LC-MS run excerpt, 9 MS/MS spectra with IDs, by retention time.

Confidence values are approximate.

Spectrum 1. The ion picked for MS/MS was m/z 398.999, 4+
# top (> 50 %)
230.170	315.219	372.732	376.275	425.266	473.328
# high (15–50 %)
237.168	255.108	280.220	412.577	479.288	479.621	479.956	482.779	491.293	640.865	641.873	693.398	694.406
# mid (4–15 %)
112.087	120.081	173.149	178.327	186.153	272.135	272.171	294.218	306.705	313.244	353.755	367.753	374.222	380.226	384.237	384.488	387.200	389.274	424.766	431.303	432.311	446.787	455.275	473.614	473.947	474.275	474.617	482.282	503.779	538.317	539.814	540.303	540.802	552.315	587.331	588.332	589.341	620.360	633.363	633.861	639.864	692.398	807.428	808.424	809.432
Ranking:
  [+229.1629]-K[+229.1629]FDDRPK[+229.1629] | near certain
Annotated peaks:
ion	m/z
y1 +K[+229.1629]	376.275
y2 +P	473.328
y2++	237.168
y3++ +R	315.219
y4++ +D	372.732
y6++ +FD	503.779
b1++ +[+229.1629]-K[+229.1629]	294.218
b2++ +F	367.753
b3++ +D	425.266
b4++ +D	482.779
b5+++ +R	374.222
y3-NH3++	306.705
b5-NH3++	552.315
internal DR	272.135
Imm-R-NH3	112.087
Imm-F	120.081
tag ion	230.170

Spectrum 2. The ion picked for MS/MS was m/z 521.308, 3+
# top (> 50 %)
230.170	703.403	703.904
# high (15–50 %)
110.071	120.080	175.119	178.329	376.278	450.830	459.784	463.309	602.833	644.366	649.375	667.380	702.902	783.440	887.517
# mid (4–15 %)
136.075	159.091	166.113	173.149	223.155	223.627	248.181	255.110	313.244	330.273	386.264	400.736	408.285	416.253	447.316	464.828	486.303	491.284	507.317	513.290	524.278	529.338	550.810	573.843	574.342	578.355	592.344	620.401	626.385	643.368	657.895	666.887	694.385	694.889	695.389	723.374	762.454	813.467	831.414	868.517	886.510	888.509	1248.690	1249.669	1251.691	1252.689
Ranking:
  [+229.1629]-WLDRLGESK[+229.1629] | near certain
Annotated peaks:
ion	m/z
y1 +K[+229.1629]	376.278
y2 +S	463.309
y3 +E	592.344
y4 +G	649.375
y5 +L	762.454
y6++ +R	459.784
y8++ +LD	573.843
b1 +[+229.1629]-W	416.253
b2 +L	529.338
b3 +D	644.366
b4++ +R	400.736
y2-H2O++	223.155
y3-H2O	574.342
b4-NH3	783.440
Imm-W	159.091
tag ion	230.170

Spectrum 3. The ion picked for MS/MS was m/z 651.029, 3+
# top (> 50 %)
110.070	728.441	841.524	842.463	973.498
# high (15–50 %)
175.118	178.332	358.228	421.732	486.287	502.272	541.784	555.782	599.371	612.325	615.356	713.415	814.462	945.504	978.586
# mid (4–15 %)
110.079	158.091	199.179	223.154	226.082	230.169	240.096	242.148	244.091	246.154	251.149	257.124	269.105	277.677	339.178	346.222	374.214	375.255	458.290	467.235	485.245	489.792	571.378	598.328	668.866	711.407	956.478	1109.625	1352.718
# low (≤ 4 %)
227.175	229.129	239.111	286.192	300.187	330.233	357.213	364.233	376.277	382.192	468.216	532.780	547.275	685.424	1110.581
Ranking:
  [+229.1629]-QQINEMHLLIQQAR | near certain
Annotated peaks:
ion	m/z
y1 +R	175.118
y2 +A	246.154
y3 +Q	374.214
y4 +Q	502.272
y5 +I	615.356
y6 +L	728.441
y7 +L	841.524
y8 +H	978.586
y8++	489.792
y9 +M	1109.625
y11 +NE	1352.718
b1 +[+229.1629]-Q	358.228
b2 +Q	486.287
b3 +I	599.371
b4 +N	713.415
b5 +E	842.463
b6 +M	973.498
b7++ +H	555.782
b8++ +L	612.325
b9++ +L	668.866
y1-NH3	158.091
y2-NH3	229.129
y4-NH3	485.245
y5-NH3	598.328
b6-NH3	956.478
a1	330.233
a2	458.290
a3	571.378
a4	685.424
a5	814.462
a6	945.504
internal LL-CO	199.179
internal HL-CO	223.154
internal NE-H2O	226.082
internal LL	227.175
internal QI	242.148
internal NE	244.091
internal HL	251.149
internal QQ	257.124
internal MH	269.105
internal HLL	364.233
internal MHL	382.192
Imm-H	110.070
tag ion	230.169

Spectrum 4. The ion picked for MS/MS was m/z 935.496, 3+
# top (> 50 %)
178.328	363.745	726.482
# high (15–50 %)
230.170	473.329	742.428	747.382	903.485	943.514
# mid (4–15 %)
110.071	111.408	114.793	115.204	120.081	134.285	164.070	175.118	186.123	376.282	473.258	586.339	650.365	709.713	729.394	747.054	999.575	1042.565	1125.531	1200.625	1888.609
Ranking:
  [+229.1629]-DQIGVSGGVASFVC[+57.0215]QATGDPK[+229.1629]PR | very likely
Annotated peaks:
ion	m/z
y1 +R	175.118
y4 +PK[+229.1629]P	726.482
y4++	363.745
y7 +TGD	999.575
y11++	729.394
b2 +[+229.1629]-DQ	473.258
b3 +I	586.339
b5 +GV	742.428
b8 +SGG	943.514
b9 +V	1042.565
b11 +AS	1200.625
Imm-F	120.081
tag ion	230.170

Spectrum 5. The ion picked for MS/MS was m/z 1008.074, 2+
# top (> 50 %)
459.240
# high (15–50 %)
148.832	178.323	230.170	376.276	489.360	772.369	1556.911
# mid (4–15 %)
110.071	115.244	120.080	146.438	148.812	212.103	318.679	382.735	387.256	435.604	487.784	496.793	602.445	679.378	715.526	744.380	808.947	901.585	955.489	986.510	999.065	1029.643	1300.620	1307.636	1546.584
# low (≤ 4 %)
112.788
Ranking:
  [+229.1629]-GGDPSETLQGELILK[+229.1629] | near certain
Annotated peaks:
ion	m/z
y1 +K[+229.1629]	376.276
y2 +L	489.360
y3 +I	602.445
y4 +L	715.526
y6 +GE	901.585
y7 +Q	1029.643
y12	1556.911
b3 +[+229.1629]-GGD	459.240
b6 +PSE	772.369
b11	1300.620
precursor-H2O++	999.065
tag ion	230.170

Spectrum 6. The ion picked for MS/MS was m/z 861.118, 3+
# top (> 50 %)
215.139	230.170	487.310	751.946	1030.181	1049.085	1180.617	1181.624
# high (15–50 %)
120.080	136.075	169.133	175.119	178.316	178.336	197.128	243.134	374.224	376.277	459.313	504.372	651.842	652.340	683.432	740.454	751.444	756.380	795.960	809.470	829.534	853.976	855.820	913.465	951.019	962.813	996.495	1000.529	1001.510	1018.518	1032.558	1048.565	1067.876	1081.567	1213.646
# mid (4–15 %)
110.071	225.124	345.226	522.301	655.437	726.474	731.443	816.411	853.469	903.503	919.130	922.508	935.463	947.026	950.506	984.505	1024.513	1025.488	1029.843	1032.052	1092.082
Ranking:
  [+229.1629]-VWNNSSTVNAVPVAPPVC[+57.0215]DVAR | very likely
Annotated peaks:
ion	m/z
y1 +R	175.119
y3 +VA	345.226
y7	816.411
y8 +P	913.465
y9 +A	984.505
y11 +PV	1180.617
b7	1018.518
y20-NH3++	1025.488
tag ion	230.170
y11 isotope	1181.624

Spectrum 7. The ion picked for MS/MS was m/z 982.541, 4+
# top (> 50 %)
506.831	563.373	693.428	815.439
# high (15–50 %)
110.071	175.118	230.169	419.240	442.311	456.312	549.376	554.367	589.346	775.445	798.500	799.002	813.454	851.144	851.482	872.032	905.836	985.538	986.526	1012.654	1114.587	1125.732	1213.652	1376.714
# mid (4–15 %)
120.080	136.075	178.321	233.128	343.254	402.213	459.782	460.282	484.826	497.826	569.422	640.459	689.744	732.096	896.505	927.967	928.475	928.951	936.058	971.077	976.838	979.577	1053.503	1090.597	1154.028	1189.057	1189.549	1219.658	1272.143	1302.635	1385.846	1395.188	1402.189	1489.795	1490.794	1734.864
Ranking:
  [+229.1629]-AK[+229.1629]GPVTIPYPLFQSHVEDLYVEGLPEGIPFR | near certain
Annotated peaks:
ion	m/z
y1 +R	175.118
y3 +PF	419.240
y5 +GI	589.346
y7 +PE	815.439
y9 +GL	985.538
y10 +E	1114.587
y11 +V	1213.652
y12 +Y	1376.714
y13 +L	1489.795
b5++	456.312
b6 +T	1012.654
b6++	506.831
b7 +I	1125.732
b7++	563.373
b9 +PY	1385.846
b9++	693.428
b11++ +PL	798.500
b12++ +F	872.032
b13++ +Q	936.058
b14++ +S	979.577
b16+++ +HV	732.096
b18++ +ED	1219.658
b18+++	813.454
b19+++ +L	851.144
y3-NH3	402.213
b2-H2O	640.459
b6-H2O++	497.826
b7-H2O++	554.367
Imm-H	110.071
Imm-F	120.080
Imm-Y	136.075
tag ion	230.169
b11++ isotope	799.002
b19+++ isotope	851.482
y13 isotope	1490.794

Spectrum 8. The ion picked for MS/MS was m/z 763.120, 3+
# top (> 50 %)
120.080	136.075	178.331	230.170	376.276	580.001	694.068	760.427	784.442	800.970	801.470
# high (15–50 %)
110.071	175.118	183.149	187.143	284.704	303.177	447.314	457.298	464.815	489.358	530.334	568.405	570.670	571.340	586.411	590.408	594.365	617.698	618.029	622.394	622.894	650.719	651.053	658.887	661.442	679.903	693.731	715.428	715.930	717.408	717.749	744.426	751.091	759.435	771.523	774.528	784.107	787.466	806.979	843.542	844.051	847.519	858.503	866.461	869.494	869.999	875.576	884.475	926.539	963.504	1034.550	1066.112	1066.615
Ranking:
  [+229.1629]-EK[+229.1629]VLMQELVTLIEQR | very likely
Annotated peaks:
ion	m/z
y1 +R	175.118
y2 +Q	303.177
y6	759.435
y7 +V	858.503
b4++	464.815
b5++ +M	530.334
b6++ +Q	594.365
b7++ +E	658.887
b8++ +L	715.428
b10-NH3++	806.979
tag ion	230.170
b8++ isotope	715.930

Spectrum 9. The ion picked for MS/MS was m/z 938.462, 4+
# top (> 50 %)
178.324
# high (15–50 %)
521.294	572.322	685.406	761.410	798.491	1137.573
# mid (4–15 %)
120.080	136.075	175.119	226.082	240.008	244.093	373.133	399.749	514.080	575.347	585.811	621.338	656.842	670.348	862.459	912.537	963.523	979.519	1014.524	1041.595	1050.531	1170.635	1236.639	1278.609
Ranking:
  [+229.1629]-NVELINEEAAMFDSLLMDSYVSSTTGESVITR | very likely
Annotated peaks:
ion	m/z
y1 +R	175.119
y5	575.347
y7 +GE	761.410
y8 +T	862.459
y9 +T	963.523
y10 +S	1050.531
y11 +S	1137.573
y12 +V	1236.639
b3 +[+229.1629]-NVE	572.322
b4 +L	685.406
b5 +I	798.491
b6 +N	912.537
b7 +E	1041.595
b8 +E	1170.635
internal NE-H2O	226.082
internal NE	244.093
internal NEE	373.133
Imm-F	120.080
Imm-Y	136.075

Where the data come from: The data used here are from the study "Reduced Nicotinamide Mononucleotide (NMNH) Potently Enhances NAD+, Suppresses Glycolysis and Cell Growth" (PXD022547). The analysed material came from Homo sapiens. The study tests whether reduced nicotinamide mononucleotide (NMNH) raises NAD+ and NADH more strongly than NMN and how it affects glycolysis, the TCA cycle and cell growth. Proteomics of human cultured cells treated with NMNH or control used TMT sixplex labelling, so each run holds a mix of conditions, apparently split into HPLC fractions. The proteins underwent trypsin digestion. The fragmentation method was HCD, and the measurements were made on Orbitrap Fusion Lumos.